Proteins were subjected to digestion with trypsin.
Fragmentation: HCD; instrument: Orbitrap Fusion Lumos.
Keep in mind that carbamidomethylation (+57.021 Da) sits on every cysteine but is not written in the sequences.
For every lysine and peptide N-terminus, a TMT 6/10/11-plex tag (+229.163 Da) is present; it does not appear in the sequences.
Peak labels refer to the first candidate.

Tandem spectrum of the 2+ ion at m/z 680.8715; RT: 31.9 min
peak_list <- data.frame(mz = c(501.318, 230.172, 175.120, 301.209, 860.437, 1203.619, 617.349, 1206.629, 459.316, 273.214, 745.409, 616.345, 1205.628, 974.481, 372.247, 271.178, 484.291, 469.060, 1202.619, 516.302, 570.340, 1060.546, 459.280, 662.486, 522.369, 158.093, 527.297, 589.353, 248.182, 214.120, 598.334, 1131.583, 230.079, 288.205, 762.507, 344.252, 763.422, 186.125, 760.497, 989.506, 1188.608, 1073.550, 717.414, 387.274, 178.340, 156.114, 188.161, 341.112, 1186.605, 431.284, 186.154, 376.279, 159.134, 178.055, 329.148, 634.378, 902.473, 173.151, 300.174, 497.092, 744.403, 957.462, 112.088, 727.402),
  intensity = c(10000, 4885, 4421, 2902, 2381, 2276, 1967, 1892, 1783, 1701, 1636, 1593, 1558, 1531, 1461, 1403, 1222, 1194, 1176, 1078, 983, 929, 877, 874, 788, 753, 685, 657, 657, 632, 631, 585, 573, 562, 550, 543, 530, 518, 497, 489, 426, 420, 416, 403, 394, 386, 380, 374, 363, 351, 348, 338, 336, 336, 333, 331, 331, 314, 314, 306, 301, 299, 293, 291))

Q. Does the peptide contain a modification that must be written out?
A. Affirmative: deamidation on N7.

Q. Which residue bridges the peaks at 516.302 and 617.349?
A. Between the peaks lies a gap of 101.047, matching threonine (T), for which the residue mass is 101.048.

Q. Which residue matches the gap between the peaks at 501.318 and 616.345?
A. With a residue mass of 115.027, asparagine (N) with deamidation matches the gap of 115.027.

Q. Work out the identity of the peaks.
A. y4 = 501.318, tag ion = 230.172, y1 = 175.120, b1 = 301.209, b7 = 860.437, b5 = 617.349, a1 = 273.214, b6 = 745.409, y5 = 616.345, b8 = 974.481, b2 = 372.247, y2-NH3 = 271.178, y4-NH3 = 484.291, b4 = 516.302, y10 = 1060.546, b3 = 459.280, y1-NH3 = 158.093, a5 = 589.353, internal-NV = 214.120, internal-N(deam)N = 230.079, y2 = 288.205, a2 = 344.252, internal-NV-CO = 186.125, y9 = 989.506, b9 = 1073.550, a6 = 717.414, y3 = 387.274, a3 = 431.284, internal-N(deam)NV = 329.148, y8 = 902.473, y6 = 744.403, b8-NH3 = 957.462, imm R-NH3 = 112.088, b6-H2O = 727.402

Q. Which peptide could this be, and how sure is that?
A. AASGTQN(deam)NVLR
Conf.: very strong, 99%